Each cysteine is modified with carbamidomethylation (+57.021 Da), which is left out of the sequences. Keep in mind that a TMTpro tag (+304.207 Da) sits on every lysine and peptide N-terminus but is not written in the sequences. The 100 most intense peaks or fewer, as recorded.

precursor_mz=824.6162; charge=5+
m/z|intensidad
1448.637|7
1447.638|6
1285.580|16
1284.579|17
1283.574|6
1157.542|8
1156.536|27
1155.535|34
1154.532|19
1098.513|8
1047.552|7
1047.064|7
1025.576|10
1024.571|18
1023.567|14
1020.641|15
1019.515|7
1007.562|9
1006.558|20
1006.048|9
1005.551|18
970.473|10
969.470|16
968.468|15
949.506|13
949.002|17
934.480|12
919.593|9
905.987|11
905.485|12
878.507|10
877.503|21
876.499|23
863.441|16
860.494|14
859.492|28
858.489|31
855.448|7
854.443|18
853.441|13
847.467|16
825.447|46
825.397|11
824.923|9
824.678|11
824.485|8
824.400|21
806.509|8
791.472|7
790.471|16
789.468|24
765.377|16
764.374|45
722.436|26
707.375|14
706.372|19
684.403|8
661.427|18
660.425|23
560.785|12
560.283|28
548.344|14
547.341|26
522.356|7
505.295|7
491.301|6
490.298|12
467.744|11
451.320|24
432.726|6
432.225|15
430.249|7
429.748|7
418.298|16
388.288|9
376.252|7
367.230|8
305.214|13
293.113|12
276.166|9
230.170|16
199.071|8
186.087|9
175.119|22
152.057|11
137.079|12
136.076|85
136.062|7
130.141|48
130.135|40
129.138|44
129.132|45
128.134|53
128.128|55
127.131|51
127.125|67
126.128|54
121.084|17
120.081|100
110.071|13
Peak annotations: 175.119 [y1]; 684.403 [y6]; 847.467 [y7]; 1019.515 [y9]; 905.485 [y14^2]; 949.002 [y15^2]; 1005.551 [y16^2]; 376.252 [b1]; 505.295 [b2]; 764.374 [b5]; 863.441 [b6]; 934.480 [b7]; 136.076 [imm(Y)]; 305.214 [whole tag]; 126.128 [reporter ion]; 127.125 [reporter ion]; 127.131 [reporter ion]; 128.128 [reporter ion]; 128.134 [reporter ion]; 129.132 [reporter ion]; 129.138 [reporter ion]; 130.135 [reporter ion]; 130.141 [reporter ion]; 137.079 [imm(Y) M+1]; 765.377 [b5 M+1]; 905.987 [y14^2 M+1]; 949.506 [y15^2 M+1]; 1006.048 [y16^2 M+1]
Rank 1: AEGSDVANAVLDGADCIM[Oxidation]LSGETAKGDYPLEAVR
Match confidence: 90%
Modified residues: oxidation on M18
Error: +0.3 ppm
Matched intensity: 41%
Bond coverage: 12 of 33
Neutral mass: 4118.045 Da
Further peaks fit a co-eluting peptide: IEIESFYEGEDFSETLTR (3+), giving 276.166 [y2]; 490.298 [y4]; 547.341 [b2]; 660.425 [b3]; 706.372 [y6]; 789.468 [b4]; 853.441 [y7]; 876.499 [b5]; 968.468 [y8]; 1023.567 [b6]; 1154.532 [y10]; 1283.574 [y11]

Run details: This sample is of Homo sapiens origin. The protease used was trypsin. Spectra were recorded on Orbitrap Exploris 480 using HCD fragmentation.